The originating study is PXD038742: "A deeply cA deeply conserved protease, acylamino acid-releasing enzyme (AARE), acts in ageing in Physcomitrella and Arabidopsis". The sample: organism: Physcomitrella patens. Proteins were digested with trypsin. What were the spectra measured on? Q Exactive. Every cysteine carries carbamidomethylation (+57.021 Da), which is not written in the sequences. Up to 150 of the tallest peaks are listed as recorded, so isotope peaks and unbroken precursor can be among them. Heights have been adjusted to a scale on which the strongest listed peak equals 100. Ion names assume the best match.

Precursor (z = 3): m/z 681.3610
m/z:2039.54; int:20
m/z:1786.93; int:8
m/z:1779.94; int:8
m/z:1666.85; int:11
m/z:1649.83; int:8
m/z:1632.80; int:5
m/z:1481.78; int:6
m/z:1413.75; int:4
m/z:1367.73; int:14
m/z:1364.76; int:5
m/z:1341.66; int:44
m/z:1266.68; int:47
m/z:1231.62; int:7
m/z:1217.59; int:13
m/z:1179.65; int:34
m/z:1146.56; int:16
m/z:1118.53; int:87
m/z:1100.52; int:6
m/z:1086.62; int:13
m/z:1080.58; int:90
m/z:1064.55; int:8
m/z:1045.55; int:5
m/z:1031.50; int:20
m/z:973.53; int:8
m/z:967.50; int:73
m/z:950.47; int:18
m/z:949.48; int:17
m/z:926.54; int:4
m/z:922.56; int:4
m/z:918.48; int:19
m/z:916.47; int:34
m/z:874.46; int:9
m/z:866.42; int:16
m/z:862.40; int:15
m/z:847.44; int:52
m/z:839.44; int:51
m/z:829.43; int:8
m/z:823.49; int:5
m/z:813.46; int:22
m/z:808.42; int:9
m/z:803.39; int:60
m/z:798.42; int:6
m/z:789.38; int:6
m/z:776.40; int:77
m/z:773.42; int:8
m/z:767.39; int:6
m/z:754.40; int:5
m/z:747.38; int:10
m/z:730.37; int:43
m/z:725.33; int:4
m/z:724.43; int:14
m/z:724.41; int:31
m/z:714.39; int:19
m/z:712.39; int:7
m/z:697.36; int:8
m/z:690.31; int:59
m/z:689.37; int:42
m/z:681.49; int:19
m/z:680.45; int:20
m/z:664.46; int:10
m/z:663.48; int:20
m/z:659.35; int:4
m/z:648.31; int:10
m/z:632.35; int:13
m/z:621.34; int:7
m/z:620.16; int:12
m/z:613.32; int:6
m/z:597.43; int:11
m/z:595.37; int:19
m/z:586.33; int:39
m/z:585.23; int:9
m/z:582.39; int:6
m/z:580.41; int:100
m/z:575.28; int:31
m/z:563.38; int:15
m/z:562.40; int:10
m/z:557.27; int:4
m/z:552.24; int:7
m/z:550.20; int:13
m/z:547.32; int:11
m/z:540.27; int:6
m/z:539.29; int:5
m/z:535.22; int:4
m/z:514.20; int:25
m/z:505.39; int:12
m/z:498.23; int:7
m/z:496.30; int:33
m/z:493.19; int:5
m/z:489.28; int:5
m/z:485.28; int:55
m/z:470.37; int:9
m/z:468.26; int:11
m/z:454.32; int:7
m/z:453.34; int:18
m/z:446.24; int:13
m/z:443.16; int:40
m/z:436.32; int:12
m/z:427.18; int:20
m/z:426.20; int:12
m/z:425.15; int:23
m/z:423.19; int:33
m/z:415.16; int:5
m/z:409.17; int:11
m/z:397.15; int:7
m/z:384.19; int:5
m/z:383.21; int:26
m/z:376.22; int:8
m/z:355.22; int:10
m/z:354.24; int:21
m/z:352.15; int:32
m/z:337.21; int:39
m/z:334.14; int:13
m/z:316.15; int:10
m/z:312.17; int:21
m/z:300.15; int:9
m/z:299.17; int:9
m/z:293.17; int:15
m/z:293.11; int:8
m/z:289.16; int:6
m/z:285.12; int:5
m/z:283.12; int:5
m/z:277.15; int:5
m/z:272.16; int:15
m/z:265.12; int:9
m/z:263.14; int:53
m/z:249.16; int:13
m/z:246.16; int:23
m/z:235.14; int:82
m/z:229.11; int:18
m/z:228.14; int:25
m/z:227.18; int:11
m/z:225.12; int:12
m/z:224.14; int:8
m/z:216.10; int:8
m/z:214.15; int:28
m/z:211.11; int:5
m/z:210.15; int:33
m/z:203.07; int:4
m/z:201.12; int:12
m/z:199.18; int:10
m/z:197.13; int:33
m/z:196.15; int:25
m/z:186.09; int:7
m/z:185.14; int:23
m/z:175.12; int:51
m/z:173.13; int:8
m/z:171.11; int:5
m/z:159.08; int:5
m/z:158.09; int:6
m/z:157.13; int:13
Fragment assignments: [(175.12, "y1"), (383.21, "y3"), (496.30, "y4"), (595.37, "y5"), (724.41, "y6"), (839.44, "y7"), (967.50, "y8"), (1080.58, "y9"), (1179.65, "y10"), (1266.68, "y11"), (1367.73, "y12"), (1481.78, "y13"), (798.42, "y14(2+)"), (1666.85, "y15"), (1779.94, "y16"), (263.14, "b2"), (376.22, "b3"), (158.09, "y1-17"), (949.48, "y8-18"), (950.47, "y8-17"), (1649.83, "y15-17"), (235.14, "a2"), (299.17, "int. IAN")]
Best match: VYIANNTSVIQDEVLAHR (prob. 0.99)
Mods: none; Monoisotopic mass: 2041.0593 Da; Share of listed intensity explained: 25%; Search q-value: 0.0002; Source protein: DNA-directed RNA polymerases I and III subunit RPAC1 (LOC112282448, A9T5P0); Residues: 104-121; Neutral mass: 2041.061 Da; Order not shown by the fragments: V1-Y2, A16-H17
Likely interfering peptide: QLSDLLDEAEAR (2+), giving y2 246.16, y4 446.24, y5 575.28, y6 690.31, y7 803.39, y8 916.47, y9 1031.50, y10 1118.53, y11 1231.62